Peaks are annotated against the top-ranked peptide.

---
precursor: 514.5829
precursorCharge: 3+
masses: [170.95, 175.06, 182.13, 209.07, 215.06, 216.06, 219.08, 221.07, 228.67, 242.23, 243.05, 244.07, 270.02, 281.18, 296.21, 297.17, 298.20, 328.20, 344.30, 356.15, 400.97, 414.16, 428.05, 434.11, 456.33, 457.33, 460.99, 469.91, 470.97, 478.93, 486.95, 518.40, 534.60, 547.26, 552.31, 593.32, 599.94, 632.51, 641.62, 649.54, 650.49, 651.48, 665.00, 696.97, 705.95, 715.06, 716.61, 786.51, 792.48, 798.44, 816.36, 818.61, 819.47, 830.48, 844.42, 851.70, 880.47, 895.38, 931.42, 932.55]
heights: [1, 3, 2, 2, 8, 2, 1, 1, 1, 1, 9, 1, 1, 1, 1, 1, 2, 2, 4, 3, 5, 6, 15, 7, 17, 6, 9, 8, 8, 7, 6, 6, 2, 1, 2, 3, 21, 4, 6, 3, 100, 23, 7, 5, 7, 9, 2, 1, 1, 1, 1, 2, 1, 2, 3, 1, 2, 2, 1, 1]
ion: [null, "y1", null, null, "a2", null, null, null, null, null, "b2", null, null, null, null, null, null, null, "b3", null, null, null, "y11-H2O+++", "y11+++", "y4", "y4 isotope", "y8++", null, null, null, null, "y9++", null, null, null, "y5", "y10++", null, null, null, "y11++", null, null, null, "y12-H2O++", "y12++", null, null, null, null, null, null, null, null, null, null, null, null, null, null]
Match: LETYDNNVHPPSR, probability 0.99
Monoisotopic mass: 1540.7270 Da; Precursor error: -0.1 ppm; Residues whose order the peaks leave open: N6-V8, P10-S12

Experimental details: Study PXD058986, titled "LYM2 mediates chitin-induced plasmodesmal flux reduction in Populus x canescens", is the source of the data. Sample species: Populus tremula x Populus alba. Conditions of this sample: strain: INRA 717-1B4; material: leaf; extract: chitin bead affinity pull-down, SDS-PAGE gel slice in-gel tryptic digest. The proteins had been digested by trypsin. Recorded on LTQ Orbitrap Velos. Fragment tolerance: 0.5 m/z.